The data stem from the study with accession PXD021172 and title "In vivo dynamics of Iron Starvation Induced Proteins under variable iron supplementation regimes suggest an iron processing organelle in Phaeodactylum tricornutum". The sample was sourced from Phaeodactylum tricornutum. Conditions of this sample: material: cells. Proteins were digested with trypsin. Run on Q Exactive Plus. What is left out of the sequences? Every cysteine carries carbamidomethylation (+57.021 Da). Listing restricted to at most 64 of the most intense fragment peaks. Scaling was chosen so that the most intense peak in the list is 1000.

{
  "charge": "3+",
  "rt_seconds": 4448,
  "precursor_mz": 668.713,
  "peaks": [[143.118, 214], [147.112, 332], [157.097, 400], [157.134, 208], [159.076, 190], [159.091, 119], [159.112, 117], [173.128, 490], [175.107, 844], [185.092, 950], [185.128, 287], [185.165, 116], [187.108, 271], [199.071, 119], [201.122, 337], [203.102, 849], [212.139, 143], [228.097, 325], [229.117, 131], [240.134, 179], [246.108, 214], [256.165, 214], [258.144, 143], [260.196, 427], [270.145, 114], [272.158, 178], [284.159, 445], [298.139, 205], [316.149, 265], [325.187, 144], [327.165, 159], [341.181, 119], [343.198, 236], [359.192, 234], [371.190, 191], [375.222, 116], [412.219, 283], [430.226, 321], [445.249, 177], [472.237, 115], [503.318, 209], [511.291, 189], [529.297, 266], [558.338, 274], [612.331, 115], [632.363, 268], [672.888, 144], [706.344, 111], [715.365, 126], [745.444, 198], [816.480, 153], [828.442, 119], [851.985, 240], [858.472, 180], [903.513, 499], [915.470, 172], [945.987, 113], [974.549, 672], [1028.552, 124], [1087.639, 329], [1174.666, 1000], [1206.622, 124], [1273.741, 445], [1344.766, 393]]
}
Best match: TTVSSALAVSLASAIEKDLK
Confidence: confident, 99%
Mods: none
Chemical formula: C87H154N22O31
Monoisotopic mass: 2003.1150 Da
Intensity explained: 72%
Cleavages seen: 15 of 19
From protein: AAA+ ATPase domain-containing protein (PTTT1_LOCUS27488, A0A8J9T7K3)
Residues: 111-130
Organism: Phaeodactylum tricornutum
Neutral mass: 2003.117 Da
Stretches of unproven order: S4-L7
Labelled peaks: 147.112 (y1), 157.134 (int(AL-28)), 159.076 (int(SA)), 159.112 (int(VS-28)), 173.128 (int(TV-28)), 175.107 (a2), 185.092 (b2-18), 185.128 (int(AL)), 187.108 (int(VS)), 201.122 (int(TV)), 203.102 (b2), 228.097 (int(SSA-18)), 229.117 (int(DL)), 240.134 (int(EK-18)), 246.108 (int(SSA)), 256.165 (int(ALA)), 258.144 (int(EK)), 260.196 (y2), 272.158 (int(SAL)), 284.159 (b3-18), 343.198 (int(SALA)), 359.192 (int(SSAL)), 371.190 (b4-18), 375.222 (y3), 503.318 (y4), 632.363 (y5), 672.888 (y13^2), 745.444 (y6), 816.480 (y7), 851.985 (y17^2), 903.513 (y8), 974.549 (y9), 1087.639 (y10), 1174.666 (y11), 1273.741 (y12), 1344.766 (y13)